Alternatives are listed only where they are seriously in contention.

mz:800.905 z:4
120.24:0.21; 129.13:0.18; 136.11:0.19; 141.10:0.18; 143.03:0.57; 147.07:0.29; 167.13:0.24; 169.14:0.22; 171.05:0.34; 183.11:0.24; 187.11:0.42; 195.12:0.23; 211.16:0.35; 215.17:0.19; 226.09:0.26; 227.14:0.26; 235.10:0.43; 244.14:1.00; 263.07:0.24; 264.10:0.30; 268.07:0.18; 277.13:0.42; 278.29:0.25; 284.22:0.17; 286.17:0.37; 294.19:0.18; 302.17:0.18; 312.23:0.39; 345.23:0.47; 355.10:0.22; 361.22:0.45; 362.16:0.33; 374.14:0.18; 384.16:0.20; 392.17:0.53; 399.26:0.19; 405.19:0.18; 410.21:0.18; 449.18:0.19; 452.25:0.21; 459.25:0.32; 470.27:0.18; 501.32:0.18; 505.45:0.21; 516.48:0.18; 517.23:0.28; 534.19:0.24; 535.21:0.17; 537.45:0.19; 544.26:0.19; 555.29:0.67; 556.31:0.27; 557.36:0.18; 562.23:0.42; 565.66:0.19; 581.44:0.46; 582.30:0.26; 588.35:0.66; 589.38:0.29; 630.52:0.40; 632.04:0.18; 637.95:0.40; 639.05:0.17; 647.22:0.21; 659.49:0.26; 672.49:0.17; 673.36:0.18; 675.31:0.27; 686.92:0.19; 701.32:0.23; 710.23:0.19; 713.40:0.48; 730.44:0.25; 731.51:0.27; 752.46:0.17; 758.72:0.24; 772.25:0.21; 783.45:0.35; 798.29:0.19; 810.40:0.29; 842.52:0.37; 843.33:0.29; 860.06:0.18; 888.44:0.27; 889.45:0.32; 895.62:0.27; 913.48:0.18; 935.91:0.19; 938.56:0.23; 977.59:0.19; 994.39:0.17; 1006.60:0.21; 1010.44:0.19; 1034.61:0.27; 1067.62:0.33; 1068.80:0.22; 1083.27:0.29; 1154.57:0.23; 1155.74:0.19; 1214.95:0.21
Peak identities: 147.07 = y1 +K; 244.14 = y2 +P; 345.23 = y3 +T; 555.29 = y5 +PL; 713.40 = y7 +GT; 842.52 = y8 +E; 913.48 = y9 +A; 1010.44 = y10 +P; 1154.57 = y12 +SG; 1034.61 = y20 2+; 171.05 = b2 +GL; 286.17 = b3 +D; 562.23 = b5 +FE; 675.31 = b6 +I; 129.13 = y1-H2O; 226.09 = y2-H2O; 268.07 = b3-H2O; 544.26 = b5-H2O; 143.03 = a2; 405.19 = a4; 1067.62 = y11 or b19 2+; 556.31 = y5 isotope; 1155.74 = y12 isotope
Ranked matches:
1) GLDFEIPPPS(+79.97)PPLNLHELSGPAEGTPLTPK - fairly high, 95%
Chemical formula: C143H223N34O47P
Calculated mass: 3199.5842 Da
Protein's organism: Mus musculus
Neutral mass: 3199.591 Da

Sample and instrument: The sample comes from Mus musculus. MS used: Orbitrap Fusion Lumos. Low-resolution MS/MS; allow 0.5 m/z on fragment masses.